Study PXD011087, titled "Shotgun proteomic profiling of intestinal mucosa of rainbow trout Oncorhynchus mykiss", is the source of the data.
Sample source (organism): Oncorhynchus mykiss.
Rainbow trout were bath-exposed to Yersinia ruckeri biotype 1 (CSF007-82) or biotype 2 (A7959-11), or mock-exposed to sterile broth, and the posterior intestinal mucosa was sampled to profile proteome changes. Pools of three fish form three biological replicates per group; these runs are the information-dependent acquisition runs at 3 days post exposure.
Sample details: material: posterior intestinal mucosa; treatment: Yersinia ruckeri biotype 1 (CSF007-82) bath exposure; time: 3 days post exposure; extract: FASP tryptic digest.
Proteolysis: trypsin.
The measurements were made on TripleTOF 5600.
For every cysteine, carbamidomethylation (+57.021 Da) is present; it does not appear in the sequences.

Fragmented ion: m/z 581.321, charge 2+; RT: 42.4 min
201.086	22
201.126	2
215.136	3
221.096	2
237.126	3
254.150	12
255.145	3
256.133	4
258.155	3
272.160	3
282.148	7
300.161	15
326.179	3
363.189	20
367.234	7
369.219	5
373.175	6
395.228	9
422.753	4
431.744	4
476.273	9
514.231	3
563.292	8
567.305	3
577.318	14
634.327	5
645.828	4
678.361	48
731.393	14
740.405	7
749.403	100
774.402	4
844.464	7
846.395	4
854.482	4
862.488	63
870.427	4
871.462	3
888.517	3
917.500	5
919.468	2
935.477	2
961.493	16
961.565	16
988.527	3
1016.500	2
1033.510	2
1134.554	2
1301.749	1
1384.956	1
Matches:
* EAVLATTLSEK: near certain
Mods: none
Elemental formula: C50H88N12O19
Matched intensity: 71%
Neutral mass: 1160.627 Da
Order not shown by the fragments: E1-A2, S9-K11
Peaks accounted for: 201.086 b2, 272.160 a3, 282.148 b3-H2O, 300.161 b3, 363.189 y3, 395.228 b4-H2O, 431.744 y8^2+, 476.273 y4, 567.305 b6-H2O, 577.318 y5, 678.361 y6, 731.393 y7-H2O, 749.403 y7, 844.464 y8-H2O, 862.488 y8, 961.565 y9